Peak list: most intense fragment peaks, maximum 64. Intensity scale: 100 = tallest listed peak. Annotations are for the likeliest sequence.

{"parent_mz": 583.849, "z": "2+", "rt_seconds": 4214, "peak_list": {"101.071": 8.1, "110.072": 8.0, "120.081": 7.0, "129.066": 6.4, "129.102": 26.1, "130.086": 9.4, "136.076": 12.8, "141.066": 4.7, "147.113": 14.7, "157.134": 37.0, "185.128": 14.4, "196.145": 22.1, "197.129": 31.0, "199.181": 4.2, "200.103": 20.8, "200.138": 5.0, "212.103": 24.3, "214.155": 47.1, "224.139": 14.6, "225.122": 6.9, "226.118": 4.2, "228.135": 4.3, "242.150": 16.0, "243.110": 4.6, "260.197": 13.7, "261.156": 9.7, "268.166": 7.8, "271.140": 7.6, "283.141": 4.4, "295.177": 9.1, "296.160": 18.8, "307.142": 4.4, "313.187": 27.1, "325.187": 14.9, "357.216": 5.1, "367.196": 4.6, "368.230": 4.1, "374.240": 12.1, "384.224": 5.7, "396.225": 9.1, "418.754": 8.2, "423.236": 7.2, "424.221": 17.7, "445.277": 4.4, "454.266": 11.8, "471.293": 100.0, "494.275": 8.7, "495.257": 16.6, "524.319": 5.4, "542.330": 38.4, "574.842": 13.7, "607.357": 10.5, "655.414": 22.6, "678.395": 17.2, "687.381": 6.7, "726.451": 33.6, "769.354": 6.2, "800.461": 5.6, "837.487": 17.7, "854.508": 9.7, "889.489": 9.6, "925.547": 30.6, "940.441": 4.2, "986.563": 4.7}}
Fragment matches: {"y4": 471.293, "a2": 214.155, "y5": 542.330, "int. LA-CO": 157.134, "y7": 726.451, "y9": 925.547, "b3": 313.187, "y1-H2O": 129.102, "int. PN": 212.103, "y6": 655.414, "int. AQ": 200.103, "b3-NH3": 296.160, "y8-NH3": 837.487, "b4-NH3": 424.221, "b7-H2O": 678.395, "b5-NH3": 495.257, "b2": 242.150, "int. PNL": 325.187, "y1": 147.113, "b2-H2O": 224.139, "int. LA": 185.128, "parent-H2O 2+": 574.842, "y2": 260.197, "y3": 374.240, "y4-NH3": 454.266, "b6-H2O": 607.357, "y8": 854.508, "b9-H2O": 889.489, "y1-NH3": 130.086, "b3-H2O": 295.177, "int. LAPN": 396.225, "b5-H2O": 494.275, "a1": 101.071, "int. AQA": 271.140, "b4-H2O": 423.236, "b2-NH3": 225.122, "int. LAQA": 384.224, "y3-NH3": 357.216, "int. NL-CO": 200.138, "int. APN": 283.141, "int. NL": 228.135}
Top candidate: QLAQALAPNLK
ID confidence: confident
Mods: none
Chemical formula: C52H91N15O15
Backbone bonds with an ion: 9 of 10
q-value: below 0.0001
Source protein: UDP-N-acetylglucosamine 4,6-dehydratase (flmA, A0AAI8QHV7)
Species: Helicobacter cinaedi
Order taken from the database: Q1-L2

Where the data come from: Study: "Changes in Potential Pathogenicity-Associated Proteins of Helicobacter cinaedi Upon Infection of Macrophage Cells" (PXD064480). Taxonomy: Helicobacter cinaedi CCUG 18818 = ATCC BAA-847. Recorded for this sample: strain: ATCC BAA-847. Proteins were subjected to digestion with trypsin. Recorded on Q Exactive HF.